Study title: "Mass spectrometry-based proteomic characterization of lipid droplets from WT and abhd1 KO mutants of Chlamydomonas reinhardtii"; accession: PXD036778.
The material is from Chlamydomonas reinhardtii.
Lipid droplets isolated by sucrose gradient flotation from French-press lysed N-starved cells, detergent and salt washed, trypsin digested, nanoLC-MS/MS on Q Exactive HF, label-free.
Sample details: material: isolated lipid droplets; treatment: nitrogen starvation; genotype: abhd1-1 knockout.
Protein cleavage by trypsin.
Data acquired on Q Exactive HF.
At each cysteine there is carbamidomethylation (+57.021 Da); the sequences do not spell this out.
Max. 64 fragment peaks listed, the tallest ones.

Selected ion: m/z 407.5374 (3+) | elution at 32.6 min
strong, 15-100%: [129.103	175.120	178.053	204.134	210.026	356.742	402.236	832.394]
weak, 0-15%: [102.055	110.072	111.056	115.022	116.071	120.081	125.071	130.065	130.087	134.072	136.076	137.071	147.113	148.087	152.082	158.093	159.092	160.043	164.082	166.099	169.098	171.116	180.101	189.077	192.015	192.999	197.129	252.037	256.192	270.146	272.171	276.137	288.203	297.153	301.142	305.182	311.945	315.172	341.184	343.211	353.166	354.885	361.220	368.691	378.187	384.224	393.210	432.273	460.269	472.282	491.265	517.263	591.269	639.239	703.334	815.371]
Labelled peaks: y1 at 147.113, y2 at 204.134, y3 at 305.182, y4 at 402.236, y5 at 517.263, y6 at 703.334, y1-H2O at 129.103, y1-NH3 at 130.087, y4-H2O at 384.224, b2-CH4SO at 197.129, Imm-E at 102.055, Imm-W at 159.092
Top hit: IM[Oxidation]KEWDPTGK
How sure: 99%
Modifications: oxidation on M2; Molecular formula: C54H85N13O17S; Precursor mass error: -0.3 ppm; Cleavages seen: 6 of 9; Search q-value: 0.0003; Protein's organism: Chlamydomonas reinhardtii; Measured neutral mass: 1219.590 Da